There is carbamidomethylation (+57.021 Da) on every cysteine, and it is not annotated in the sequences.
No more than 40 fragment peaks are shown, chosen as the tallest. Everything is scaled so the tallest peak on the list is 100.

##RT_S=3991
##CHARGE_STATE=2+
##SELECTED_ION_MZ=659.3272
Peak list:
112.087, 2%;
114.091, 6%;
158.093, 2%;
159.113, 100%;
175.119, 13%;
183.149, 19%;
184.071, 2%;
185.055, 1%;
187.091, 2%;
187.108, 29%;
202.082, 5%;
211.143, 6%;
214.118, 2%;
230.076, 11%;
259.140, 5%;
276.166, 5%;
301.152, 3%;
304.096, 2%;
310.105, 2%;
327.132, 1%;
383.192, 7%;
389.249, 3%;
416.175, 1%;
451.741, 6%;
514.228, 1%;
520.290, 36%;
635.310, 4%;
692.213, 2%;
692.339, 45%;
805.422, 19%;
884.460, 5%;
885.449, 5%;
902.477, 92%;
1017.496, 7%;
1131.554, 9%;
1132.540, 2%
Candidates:
- SVNDPLGDMLTR, probability 99%
Monoisotopic mass: 1316.6395 Da; Intensity explained: 95%; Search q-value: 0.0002; Measured neutral mass: 1316.640 Da; Residues the ladder does not order: S1-V2
Marked peaks:
175.119 y1
276.166 y2
389.249 y3
520.290 y4
635.310 y5
692.339 y6
805.422 y7
902.477 y8
451.741 y8^2
1017.496 y9
1131.554 y10
187.108 b2
301.152 b3
416.175 b4
158.093 y1-17
259.140 y2-17
884.460 y8-18
885.449 y8-17
159.113 a2
183.149 int. PL-28
202.082 int. ND-28
211.143 int. PL
214.118 int. VN
230.076 int. ND
304.096 int. GDM
383.192 int. DPLG
112.087 imm R-17

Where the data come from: Sample source (organism): Hyphomicrobium sp. MC8b. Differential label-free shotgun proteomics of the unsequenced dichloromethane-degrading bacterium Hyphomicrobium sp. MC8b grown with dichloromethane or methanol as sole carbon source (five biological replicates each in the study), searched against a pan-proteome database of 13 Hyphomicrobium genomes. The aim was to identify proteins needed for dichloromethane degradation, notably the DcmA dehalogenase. Sample details: strain: MC8b; material: cells; medium: mineral minimal medium; time: exponential phase; genome: PRJEB40967. Cleaved with trypsin. The measurements were made on Q Exactive HF.